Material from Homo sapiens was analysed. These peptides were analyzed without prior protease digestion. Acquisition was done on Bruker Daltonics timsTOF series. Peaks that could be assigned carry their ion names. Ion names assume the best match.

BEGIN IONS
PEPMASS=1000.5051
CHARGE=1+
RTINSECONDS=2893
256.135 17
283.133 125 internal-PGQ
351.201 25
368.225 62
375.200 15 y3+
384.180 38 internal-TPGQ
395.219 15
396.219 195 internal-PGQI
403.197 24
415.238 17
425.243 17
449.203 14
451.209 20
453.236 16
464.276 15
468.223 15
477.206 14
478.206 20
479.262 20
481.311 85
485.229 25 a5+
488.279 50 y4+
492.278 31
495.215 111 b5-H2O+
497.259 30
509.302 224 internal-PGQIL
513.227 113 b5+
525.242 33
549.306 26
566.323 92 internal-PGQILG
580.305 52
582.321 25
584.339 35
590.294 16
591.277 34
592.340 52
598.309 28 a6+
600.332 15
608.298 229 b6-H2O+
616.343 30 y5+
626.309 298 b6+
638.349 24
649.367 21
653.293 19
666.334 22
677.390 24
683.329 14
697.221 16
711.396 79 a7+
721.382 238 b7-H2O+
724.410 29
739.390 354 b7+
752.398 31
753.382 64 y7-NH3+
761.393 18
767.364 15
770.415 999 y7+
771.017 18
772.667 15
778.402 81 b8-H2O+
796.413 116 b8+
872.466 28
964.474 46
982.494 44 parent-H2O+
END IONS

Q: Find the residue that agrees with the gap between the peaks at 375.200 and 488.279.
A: Gap 113.079: leucine or isoleucine (L/I), residue mass 113.084.

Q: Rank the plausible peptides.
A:
#1 ETPGQILGW | firm, 99%